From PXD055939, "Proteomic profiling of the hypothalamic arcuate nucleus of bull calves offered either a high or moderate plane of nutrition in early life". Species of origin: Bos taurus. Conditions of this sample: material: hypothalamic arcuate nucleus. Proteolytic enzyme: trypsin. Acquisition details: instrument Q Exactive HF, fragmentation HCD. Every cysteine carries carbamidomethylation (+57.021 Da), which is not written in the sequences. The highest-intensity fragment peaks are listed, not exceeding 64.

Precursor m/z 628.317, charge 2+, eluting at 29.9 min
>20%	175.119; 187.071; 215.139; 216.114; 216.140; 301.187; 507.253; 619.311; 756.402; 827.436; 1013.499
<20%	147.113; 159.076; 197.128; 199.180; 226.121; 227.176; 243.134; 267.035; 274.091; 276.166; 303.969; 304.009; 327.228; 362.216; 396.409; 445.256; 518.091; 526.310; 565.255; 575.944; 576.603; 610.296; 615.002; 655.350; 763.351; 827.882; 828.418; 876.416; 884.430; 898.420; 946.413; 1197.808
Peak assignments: 175.119 -> y1, 276.166 -> y2, 526.310 -> y4, 655.350 -> y5, 756.402 -> y6, 827.436 -> y7, 1013.499 -> y9, 507.253 -> y9^2, 243.134 -> b2, 215.139 -> a2, 619.311 -> p-H2O^2, 159.076 -> int GE-CO, 187.071 -> int GE
Match: EIGEATEHLTR
Chance of being right: 0.99
Mods: none
Formula: C52H86N16O20
Calculated monoisotopic mass: 1254.6204 Da
Protein's organism: Bos taurus
Neutral mass: 1254.619 Da